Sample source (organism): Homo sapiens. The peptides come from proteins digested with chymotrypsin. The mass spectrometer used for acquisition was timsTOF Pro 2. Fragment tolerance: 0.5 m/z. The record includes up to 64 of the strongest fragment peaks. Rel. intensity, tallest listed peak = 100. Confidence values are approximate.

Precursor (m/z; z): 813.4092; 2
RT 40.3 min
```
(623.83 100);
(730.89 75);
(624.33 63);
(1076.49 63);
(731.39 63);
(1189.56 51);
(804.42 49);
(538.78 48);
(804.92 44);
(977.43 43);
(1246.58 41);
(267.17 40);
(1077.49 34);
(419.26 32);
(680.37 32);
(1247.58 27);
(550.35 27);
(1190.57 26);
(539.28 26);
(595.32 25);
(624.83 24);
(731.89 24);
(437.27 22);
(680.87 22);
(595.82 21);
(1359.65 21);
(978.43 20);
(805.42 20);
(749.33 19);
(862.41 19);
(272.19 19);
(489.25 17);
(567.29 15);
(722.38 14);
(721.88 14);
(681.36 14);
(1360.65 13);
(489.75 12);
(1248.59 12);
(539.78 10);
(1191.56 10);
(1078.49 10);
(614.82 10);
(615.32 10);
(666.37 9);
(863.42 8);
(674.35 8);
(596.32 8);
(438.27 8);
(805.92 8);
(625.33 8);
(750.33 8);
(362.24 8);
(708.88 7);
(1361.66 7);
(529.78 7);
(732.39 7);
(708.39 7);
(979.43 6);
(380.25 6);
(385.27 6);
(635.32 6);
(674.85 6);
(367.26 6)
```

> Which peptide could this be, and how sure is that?
1) RYGQEDIDVIGLTF (confidence 0.99)

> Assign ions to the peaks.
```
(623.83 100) [b11 2+];
(730.89 75) [b13 2+];
(624.33 63) [?];
(1076.49 63) [b9];
(731.39 63) [?];
(1189.56 51) [b10];
(804.42 49) [precursor-H2O 2+];
(538.78 48) [b9 2+];
(804.92 44) [?];
(977.43 43) [b8];
(1246.58 41) [b11];
(267.17 40) [y2];
(1077.49 34) [b9 13C];
(419.26 32) [y4-H2O];
(680.37 32) [b12 2+];
(1247.58 27) [b11 13C];
(550.35 27) [y5];
(1190.57 26) [b10 13C];
(539.28 26) [?];
(595.32 25) [b10 2+];
(624.83 24) [?];
(731.89 24) [?];
(437.27 22) [y4];
(680.87 22) [?];
(595.82 21) [?];
(1359.65 21) [b12];
(978.43 20) [b8 13C];
(805.42 20) [?];
(749.33 19) [b6];
(862.41 19) [b7];
(272.19 19) [?];
(489.25 17) [b8 2+];
(567.29 15) [?];
(722.38 14) [?];
(721.88 14) [?];
(681.36 14) [?];
(1360.65 13) [b12 13C];
(489.75 12) [?];
(1248.59 12) [?];
(539.78 10) [?];
(1191.56 10) [?];
(1078.49 10) [?];
(614.82 10) [?];
(615.32 10) [?];
(666.37 9) [?];
(863.42 8) [b7 13C];
(674.35 8) [?];
(596.32 8) [?];
(438.27 8) [y4 13C];
(805.92 8) [?];
(625.33 8) [?];
(750.33 8) [b6 13C];
(362.24 8) [y3-H2O];
(708.88 7) [?];
(1361.66 7) [?];
(529.78 7) [b9-H2O 2+];
(732.39 7) [?];
(708.39 7) [?];
(979.43 6) [?];
(380.25 6) [y3];
(385.27 6) [?];
(635.32 6) [?];
(674.85 6) [?];
(367.26 6) [?]
```

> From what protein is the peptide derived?
S-arrestin (SAG, P10523), residues 70 to 83.

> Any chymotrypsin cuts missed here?
2 in total, after Y2 and L12.